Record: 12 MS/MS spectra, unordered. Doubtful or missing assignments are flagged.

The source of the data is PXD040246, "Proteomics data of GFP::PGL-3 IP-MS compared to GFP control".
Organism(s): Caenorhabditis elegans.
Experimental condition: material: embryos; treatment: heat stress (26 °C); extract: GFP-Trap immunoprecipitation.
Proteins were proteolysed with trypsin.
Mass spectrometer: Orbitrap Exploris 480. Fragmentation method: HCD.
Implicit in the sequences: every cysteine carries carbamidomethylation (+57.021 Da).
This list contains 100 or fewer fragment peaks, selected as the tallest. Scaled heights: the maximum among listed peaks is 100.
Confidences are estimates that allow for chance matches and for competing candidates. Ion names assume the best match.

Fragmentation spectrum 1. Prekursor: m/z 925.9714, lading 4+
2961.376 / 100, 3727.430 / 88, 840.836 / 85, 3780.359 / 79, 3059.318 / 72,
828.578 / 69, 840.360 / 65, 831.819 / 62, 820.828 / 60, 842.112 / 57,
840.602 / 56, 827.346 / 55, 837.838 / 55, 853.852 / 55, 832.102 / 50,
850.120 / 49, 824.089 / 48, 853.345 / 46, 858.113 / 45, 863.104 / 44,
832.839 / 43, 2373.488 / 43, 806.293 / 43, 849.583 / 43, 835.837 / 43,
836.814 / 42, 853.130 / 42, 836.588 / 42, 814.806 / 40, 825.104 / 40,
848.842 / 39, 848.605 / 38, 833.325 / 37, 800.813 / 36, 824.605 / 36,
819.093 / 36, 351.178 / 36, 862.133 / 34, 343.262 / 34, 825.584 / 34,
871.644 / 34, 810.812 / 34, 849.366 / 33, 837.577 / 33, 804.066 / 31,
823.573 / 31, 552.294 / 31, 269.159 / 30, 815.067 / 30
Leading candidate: unassigned

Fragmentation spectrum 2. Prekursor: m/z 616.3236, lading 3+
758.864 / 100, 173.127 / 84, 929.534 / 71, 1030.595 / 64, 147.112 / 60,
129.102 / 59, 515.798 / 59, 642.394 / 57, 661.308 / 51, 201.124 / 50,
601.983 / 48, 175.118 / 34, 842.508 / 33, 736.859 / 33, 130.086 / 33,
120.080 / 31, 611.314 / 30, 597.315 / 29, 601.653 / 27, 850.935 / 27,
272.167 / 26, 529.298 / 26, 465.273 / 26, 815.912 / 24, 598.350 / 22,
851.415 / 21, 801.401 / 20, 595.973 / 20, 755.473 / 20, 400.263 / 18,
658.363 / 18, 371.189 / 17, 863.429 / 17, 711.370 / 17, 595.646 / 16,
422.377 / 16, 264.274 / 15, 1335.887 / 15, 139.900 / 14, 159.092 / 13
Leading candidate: not identified

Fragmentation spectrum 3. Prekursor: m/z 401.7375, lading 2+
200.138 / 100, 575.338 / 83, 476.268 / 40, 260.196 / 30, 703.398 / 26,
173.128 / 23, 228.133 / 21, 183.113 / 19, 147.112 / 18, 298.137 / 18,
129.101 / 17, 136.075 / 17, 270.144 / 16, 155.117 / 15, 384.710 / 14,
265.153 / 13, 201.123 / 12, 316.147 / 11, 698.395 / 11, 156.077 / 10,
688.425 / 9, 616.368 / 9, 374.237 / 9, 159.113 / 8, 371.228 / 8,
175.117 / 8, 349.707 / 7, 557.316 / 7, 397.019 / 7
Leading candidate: unassigned

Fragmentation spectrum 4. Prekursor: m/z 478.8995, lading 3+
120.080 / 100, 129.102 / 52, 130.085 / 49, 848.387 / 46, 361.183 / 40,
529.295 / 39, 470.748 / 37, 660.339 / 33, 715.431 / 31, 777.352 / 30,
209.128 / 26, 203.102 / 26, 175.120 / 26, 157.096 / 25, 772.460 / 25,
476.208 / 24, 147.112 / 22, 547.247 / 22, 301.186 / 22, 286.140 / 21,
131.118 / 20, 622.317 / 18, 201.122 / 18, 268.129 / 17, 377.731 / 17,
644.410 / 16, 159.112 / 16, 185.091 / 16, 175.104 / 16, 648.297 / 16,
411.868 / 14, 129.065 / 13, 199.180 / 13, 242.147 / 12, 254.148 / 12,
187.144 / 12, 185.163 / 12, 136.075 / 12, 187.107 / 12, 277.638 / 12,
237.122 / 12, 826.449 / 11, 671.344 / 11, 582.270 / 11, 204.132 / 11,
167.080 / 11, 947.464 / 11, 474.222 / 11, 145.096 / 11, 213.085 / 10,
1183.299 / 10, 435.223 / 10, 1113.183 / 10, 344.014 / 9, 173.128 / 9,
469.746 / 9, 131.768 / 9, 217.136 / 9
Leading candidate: no reliable match

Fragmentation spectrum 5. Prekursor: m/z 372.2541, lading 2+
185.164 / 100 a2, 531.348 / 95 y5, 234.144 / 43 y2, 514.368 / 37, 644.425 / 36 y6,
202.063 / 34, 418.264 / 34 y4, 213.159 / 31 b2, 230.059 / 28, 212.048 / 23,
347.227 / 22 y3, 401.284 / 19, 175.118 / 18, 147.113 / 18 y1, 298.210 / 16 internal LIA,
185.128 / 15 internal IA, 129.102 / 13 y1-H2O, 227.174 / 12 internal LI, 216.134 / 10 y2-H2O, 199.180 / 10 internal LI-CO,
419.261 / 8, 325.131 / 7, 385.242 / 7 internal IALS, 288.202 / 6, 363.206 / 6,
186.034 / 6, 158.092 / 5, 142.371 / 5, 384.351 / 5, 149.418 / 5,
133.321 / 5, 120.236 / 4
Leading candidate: VLIALSK - 98%

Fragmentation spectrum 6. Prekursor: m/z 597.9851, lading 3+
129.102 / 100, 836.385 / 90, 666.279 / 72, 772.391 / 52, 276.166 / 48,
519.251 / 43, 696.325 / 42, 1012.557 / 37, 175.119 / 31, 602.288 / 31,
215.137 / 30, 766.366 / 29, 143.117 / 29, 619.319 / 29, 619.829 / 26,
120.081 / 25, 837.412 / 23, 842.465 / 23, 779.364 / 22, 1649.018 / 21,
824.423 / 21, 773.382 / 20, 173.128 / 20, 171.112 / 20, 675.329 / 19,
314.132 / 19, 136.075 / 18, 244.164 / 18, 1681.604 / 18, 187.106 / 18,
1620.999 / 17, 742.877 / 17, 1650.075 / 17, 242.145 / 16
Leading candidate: not identified

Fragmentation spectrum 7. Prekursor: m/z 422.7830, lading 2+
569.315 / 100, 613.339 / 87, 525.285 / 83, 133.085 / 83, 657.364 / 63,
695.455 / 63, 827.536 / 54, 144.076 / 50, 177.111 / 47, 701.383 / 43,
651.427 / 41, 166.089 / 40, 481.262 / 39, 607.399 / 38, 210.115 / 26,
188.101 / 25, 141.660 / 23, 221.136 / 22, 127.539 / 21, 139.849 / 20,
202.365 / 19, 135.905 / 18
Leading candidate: none found

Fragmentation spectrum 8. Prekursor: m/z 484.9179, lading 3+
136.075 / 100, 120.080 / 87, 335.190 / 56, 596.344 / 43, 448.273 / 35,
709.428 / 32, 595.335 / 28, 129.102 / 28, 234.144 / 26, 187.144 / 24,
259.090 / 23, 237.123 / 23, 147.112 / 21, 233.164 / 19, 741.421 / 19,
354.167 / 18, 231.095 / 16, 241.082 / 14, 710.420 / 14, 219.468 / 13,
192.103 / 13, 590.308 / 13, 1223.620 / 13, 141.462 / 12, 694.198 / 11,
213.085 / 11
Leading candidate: no peptide assigned

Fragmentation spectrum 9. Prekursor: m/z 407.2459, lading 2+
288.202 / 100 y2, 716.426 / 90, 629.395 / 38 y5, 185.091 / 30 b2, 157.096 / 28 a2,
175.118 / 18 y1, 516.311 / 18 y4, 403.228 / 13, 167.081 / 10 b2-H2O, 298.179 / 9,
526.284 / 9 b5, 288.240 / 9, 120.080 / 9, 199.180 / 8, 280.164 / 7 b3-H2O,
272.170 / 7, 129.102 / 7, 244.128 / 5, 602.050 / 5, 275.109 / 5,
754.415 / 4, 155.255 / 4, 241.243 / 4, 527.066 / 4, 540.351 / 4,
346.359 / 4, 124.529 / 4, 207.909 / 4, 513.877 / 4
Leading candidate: SPIVELR - 25%

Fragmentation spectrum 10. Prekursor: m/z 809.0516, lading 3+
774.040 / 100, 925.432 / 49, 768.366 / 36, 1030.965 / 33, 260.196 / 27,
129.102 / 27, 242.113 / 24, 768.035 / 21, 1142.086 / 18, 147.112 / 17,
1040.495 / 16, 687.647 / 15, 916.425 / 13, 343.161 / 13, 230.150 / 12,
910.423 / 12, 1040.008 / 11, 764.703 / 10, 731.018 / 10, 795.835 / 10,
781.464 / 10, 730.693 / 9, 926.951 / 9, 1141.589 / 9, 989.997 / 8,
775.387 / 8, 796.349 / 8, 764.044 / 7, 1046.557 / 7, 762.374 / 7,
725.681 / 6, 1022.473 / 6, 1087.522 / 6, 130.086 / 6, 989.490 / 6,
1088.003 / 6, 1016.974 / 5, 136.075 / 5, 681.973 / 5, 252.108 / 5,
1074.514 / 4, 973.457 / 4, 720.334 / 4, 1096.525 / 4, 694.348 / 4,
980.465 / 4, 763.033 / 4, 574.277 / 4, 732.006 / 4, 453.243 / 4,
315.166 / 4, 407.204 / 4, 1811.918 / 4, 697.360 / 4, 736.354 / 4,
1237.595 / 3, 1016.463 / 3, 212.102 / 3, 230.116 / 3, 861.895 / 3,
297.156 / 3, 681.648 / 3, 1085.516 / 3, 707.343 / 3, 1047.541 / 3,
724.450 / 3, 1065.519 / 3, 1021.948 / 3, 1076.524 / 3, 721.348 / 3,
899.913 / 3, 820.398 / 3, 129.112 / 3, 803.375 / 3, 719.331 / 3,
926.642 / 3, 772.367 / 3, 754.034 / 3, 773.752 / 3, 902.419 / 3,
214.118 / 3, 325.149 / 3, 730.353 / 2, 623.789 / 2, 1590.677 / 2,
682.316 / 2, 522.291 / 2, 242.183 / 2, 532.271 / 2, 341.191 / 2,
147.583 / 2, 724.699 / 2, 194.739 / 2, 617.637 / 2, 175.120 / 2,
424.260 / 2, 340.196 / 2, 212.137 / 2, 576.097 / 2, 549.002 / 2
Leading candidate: none found

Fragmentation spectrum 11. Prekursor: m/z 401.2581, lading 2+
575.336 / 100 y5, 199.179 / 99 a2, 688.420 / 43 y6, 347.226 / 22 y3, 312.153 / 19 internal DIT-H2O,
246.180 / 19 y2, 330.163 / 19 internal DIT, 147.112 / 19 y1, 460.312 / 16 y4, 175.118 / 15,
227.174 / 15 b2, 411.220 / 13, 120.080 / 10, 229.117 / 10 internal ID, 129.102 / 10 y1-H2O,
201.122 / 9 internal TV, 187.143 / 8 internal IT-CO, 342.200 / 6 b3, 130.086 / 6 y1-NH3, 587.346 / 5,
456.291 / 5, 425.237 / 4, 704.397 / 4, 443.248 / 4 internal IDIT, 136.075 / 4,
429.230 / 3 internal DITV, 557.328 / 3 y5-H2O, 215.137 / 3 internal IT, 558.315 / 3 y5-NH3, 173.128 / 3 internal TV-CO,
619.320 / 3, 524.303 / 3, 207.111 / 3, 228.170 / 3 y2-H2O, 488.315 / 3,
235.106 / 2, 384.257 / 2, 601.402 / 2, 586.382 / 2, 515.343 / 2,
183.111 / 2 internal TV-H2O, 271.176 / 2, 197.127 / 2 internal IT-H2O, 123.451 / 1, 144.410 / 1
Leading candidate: LIDITVK - 95%

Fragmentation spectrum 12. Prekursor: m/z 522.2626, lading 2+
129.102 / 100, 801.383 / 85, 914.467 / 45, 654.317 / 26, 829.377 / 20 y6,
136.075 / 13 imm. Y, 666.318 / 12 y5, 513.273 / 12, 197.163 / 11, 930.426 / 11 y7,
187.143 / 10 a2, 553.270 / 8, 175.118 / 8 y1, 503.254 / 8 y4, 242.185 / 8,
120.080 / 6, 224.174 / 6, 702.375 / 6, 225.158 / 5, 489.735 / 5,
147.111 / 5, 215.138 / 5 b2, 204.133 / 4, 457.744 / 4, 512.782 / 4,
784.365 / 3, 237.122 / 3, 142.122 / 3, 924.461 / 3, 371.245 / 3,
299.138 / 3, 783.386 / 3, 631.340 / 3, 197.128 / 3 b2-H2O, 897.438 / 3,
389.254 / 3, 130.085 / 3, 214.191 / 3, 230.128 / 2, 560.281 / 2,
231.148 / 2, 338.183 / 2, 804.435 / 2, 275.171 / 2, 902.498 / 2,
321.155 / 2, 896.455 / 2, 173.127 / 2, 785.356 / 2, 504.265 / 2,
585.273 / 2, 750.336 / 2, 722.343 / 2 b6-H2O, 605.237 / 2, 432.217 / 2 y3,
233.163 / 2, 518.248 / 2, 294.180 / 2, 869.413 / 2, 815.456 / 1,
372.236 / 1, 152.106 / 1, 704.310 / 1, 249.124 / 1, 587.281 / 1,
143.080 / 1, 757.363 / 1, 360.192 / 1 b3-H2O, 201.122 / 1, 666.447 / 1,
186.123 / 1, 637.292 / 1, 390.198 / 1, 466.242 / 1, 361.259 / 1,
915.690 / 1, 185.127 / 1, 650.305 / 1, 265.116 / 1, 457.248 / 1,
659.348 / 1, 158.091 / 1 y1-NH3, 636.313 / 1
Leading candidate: ITYYAQER - 95%